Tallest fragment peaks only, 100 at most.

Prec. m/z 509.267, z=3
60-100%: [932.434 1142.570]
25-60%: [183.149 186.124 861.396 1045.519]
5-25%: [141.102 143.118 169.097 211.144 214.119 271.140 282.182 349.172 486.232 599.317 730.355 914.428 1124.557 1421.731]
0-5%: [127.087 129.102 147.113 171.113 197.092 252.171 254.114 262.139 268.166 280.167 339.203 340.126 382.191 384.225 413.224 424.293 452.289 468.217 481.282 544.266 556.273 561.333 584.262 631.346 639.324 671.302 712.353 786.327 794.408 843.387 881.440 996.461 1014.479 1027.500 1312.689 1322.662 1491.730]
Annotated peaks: 129.102 [y1-H2O+], 143.118 [int GL-CO], 147.113 [y1+], 171.113 [int GL], 183.149 [int LP-CO], 186.124 [a2+], 197.092 [b2-NH3+], 211.144 [int LP], 214.119 [b2+], 254.114 [b3-NH3+], 262.139 [y2+], 268.166 [int GLP], 271.140 [b3+], 282.182 [int PIA], 340.126 [int HSD], 349.172 [y3+], 382.191 [int MLH], 384.225 [b4+], 413.224 [int PIAM], 468.217 [y4-H2O+], 481.282 [b5+], 486.232 [y4+], 544.266 [int PIAMM], 599.317 [y5+], 730.355 [y6+], 843.387 [y7-H2O+], 861.396 [y7+], 914.428 [y8-H2O+], 932.434 [y8+], 1027.500 [y9-H2O+], 1045.519 [y9+], 1124.557 [y10-H2O+], 1142.570 [y10+], 1312.689 [y12+]
Ranking:
1. NVGLPIAMMLHSDK, probability 99%
Formula: C66H112N18O19S2
Monoisotopic mass: 1524.7793 Da
Order not fixed by the main ion series: N1-V2

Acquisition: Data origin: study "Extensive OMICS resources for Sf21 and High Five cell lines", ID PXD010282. Species in the dataset: Spodoptera frugiperda and Trichoplusia ni. Sample details: strain: High Five; material: cells; extract: tryptic peptides, high pH reversed-phase prefractionated; method: MaxQuant Andromeda peak list, HCD FTMS. The enzyme used for digestion was trypsin. The peak lists were processed by MaxQuant, which moves fragments of known charge to their 1+ m/z.